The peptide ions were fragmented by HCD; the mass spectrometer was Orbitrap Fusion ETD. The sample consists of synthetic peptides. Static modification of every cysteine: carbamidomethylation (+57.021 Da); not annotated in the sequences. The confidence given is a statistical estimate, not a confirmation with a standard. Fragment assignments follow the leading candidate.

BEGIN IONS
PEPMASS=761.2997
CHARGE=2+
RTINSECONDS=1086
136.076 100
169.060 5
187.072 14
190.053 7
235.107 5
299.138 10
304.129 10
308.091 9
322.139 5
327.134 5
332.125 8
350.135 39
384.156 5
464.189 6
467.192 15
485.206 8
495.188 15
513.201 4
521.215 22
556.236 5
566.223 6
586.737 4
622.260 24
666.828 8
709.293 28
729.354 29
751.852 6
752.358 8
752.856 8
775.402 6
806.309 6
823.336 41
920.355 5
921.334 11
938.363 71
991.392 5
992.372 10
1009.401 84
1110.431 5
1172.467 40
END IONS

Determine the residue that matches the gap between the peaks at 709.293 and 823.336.
A residue mass of 114.043, that of asparagine (N), matches the observed gap of 114.043.

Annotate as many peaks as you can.
ion	m/z
y(2)	308.091
y(3)	464.189
y(4)	521.215
y(5)	622.260
y(6)	709.293
y(7)	823.336
y(8)	938.363
y(9)	1009.401
y(10)	1172.467
y(10)^2	586.737
b(2)	187.072
b(3)	350.135
b(4)	513.201
y(7)-NH3	806.309
y(8)-H2O	920.355
y(8)-NH3	921.334
y(9)-H2O	991.392
y(9)-NH3	992.372
b(2)-H2O	169.060
b(3)-H2O	332.125
b(4)-H2O	495.188
b(5)-H2O	566.223
a(3)	322.139
a(4)	485.206
int(YA)	235.107
int(YY-CO)	299.138
int(YY)	327.134
int(GYY)	384.156
imm(Y)	136.076

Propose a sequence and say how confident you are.
EGYYADNSTGRCE
P(correct): 99%

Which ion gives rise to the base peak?
The peak at m/z 136.076 is imm(Y): the immonium ion of tyrosine.

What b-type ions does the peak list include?
b2, b3 and b4.

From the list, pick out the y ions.
y2, y3, y4, y5, y6, y7, y8, y9 and y10.